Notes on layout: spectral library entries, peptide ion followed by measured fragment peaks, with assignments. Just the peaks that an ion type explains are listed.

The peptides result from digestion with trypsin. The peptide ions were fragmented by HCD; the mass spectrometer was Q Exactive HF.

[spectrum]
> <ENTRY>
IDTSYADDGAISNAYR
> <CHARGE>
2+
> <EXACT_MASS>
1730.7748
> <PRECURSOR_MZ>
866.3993
Product m/z    I(rel)         assignment
--------------------------------------------
1315.589       311            y12
1152.528       1000           y11
1081.492       622            y10
966.465        381            y9
851.440        875            y8
723.380        459            y6
610.293        585            y5
562.250        106            b5-H2O
409.220        87             y3
399.187        115            b4-H2O
338.183        79             y2
322.141        72             internal SYA
272.161        69             internal AIS
251.104        104            internal SY
244.092        74             internal DGA
229.118        793            b2
223.108        129            internal SY-CO
201.124        151            a2
189.087        66             internal TS
175.119        153            y1
136.076        505            immonium Y
How sure: firm

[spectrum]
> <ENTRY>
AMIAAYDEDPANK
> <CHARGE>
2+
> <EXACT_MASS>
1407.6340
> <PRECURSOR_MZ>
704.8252
Product m/z    I(rel)         assignment
--------------------------------------------
1093.481       266            y10
1022.446       292            y9
951.409        334            y8
788.343        87             y7
673.321        62             y6
544.271        50             y5
429.246        889            y4
411.235        77             y4-H2O
387.206        88             b4
316.171        448            b3
283.140        54             internal PAN
261.156        81             y2
256.166        86             internal IAA
203.085        1000           b2
185.129        241            internal IA
175.090        578            a2
157.134        70             internal IA-CO
147.113        272            y1
136.076        597            immonium Y
130.087        83             y1-NH3
129.102        352            y1-H2O
104.053        68             immonium M
102.056        257            immonium E
How sure: firm

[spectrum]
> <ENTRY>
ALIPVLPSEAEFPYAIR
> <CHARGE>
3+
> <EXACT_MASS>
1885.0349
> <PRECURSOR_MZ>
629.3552
Product m/z    I(rel)         assignment
--------------------------------------------
1279.632       240            y11
1095.555       38             y9
966.505        43             y8
895.463        51             y7
766.424        268            y6
619.357        639            y5
522.304        131            y4
514.214        61             internal PSEAE
494.335        44             b5
385.172        66             internal PSEA
359.240        68             y3
314.134        56             internal PSE
310.212        251            internal IPV
310.181        36             y5^2
298.213        42             b3
296.124        45             internal PSE-H2O
213.160        51             internal VL
211.144        38             internal IP
201.087        178            internal EA
197.129        717            internal PV
185.129        569            b2
185.092        39             internal PS
175.119        169            y1
173.092        51             internal EA-CO
169.134        328            internal PV-CO
167.082        45             internal PS-H2O
158.092        40             y1-NH3
157.134        448            a2
136.076        321            immonium Y
120.081        1000           immonium F
102.056        163            immonium E
How sure: firm